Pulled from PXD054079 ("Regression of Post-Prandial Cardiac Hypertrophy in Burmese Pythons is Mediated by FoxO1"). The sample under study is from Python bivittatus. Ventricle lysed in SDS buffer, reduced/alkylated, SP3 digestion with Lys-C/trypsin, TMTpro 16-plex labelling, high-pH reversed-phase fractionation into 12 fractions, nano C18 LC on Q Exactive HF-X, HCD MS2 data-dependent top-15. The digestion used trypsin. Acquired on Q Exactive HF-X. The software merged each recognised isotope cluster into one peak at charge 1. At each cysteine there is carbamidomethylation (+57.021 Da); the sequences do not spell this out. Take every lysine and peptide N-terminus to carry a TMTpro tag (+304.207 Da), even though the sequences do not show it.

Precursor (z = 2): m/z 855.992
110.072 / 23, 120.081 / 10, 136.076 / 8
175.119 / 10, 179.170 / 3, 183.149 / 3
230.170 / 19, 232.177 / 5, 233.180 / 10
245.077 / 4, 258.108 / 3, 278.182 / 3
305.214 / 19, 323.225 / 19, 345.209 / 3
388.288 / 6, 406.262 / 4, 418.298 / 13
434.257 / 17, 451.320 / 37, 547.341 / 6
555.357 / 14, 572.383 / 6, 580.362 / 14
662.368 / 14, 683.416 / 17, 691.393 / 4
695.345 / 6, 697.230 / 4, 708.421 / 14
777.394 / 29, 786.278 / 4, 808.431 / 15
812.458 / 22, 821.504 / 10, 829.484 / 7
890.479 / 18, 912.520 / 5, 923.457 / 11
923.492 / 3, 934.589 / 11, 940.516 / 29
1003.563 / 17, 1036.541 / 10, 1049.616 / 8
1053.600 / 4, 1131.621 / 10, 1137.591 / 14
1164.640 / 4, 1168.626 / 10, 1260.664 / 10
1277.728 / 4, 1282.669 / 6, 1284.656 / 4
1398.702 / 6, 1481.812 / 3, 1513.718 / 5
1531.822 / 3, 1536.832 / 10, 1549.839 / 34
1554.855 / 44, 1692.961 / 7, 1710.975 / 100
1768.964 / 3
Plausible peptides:
#1 ELDDLLQEK (99%)
Formula: C63[13C]14H129N13[15N]4O25; Calculated monoisotopic mass: 1709.9697 Da; Cleavages seen: 8 of 8; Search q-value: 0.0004; From protein: ATP-dependent DNA/RNA helicase DHX36 (DHX36, A0A9F2R163); Protein positions: 937-945; Taxon: Python bivittatus; Order not fixed by the main ion series: none
Matched peaks: precursor at 1710.975; y1 at 451.320; b4 at 777.394; intact tag at 305.214; b5 at 890.479; b6 at 1003.563; b1 at 434.257; y3 at 708.421; y2 at 580.362; b3 at 662.368; y5 at 934.589; b7 at 1131.621; b8 at 1260.664; y4 at 821.504; y6 at 1049.616; b2 at 547.341; a1 at 406.262; y7 at 1164.640; y8 at 1277.728; y3-NH3 at 691.393